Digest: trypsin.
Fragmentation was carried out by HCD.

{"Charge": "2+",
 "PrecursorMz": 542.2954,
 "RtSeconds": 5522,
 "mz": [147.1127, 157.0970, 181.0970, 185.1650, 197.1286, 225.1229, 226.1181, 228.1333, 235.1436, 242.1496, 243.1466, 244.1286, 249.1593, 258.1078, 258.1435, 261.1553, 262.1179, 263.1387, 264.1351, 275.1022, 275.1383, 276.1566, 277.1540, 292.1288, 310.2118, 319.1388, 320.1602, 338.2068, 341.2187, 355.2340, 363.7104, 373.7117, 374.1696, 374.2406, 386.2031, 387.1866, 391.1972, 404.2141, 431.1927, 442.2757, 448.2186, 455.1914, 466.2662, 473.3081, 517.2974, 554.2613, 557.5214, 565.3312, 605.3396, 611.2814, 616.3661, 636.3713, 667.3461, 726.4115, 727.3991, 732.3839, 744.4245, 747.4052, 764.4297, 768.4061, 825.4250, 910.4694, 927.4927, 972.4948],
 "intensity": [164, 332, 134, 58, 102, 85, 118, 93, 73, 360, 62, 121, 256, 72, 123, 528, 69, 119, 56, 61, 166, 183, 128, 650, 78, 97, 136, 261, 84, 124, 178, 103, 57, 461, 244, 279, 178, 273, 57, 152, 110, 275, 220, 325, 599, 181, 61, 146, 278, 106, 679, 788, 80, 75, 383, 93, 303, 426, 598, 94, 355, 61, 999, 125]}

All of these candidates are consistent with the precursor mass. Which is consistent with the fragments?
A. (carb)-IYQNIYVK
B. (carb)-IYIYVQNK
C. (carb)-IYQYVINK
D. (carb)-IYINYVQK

(C)

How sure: 0.99
Ions assigned:
147.1127  y1
157.0970  b1
243.1466  y2-H2O
244.1286  y2-NH3
261.1553  y2
320.1602  b2
374.2406  y3
391.1972  internal QYV
431.1927  b3-NH3
448.2186  b3
455.1914  internal YQY
473.3081  y4
554.2613  internal YQYV
611.2814  b4
636.3713  y5
747.4052  y6-NH3
764.4297  y6
910.4694  y7-NH3
927.4927  y7